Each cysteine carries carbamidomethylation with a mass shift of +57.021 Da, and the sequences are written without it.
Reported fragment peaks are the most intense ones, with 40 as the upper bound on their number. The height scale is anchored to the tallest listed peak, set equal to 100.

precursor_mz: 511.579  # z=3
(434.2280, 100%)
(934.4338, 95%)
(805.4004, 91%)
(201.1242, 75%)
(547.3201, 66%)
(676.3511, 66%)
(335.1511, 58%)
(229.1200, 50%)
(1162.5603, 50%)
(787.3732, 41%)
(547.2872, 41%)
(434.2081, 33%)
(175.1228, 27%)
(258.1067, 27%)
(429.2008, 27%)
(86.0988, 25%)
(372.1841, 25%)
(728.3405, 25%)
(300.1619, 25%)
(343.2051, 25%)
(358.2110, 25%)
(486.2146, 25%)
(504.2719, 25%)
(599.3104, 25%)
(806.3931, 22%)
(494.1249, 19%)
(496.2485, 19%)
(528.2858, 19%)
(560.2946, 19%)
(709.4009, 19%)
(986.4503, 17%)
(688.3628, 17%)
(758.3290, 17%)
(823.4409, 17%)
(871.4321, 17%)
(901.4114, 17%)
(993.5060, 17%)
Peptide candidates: {"DLAADIEEELVCR": "secure"}
Molecular formula: C63H105N17O25S
Calculated mass: 1531.7188 Da
Source protein: Zinc finger BED domain-containing protein 5 (ZBED5, Q49AG3)
Protein positions: 254-266
Taxon: Homo sapiens
Measured neutral mass: 1531.715 Da
Order not shown by the fragments: D1-L2
Interpreted peaks: 434.23 (y3) | 934.43 (y7) | 805.40 (y6) | 201.12 (a2) | 676.35 (y5) | 335.15 (y2) | 229.12 (b2) | 1162.56 (y9) | 787.37 (y6-H2O) | 175.12 (y1) | 429.20 (int(ADIE)) | 86.10 (imm L/I) | 728.34 (b7) | 300.16 (b3) | 486.21 (b5) | 599.31 (b6) | 986.45 (b9)

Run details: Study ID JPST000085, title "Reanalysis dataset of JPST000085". The sample analysed here came from Homo sapiens. Experimental condition: strain: 585A1 induced pluripotent stem cell line; material: cells. Digestion enzyme: trypsin. MS/MS acquired on TripleTOF 5600.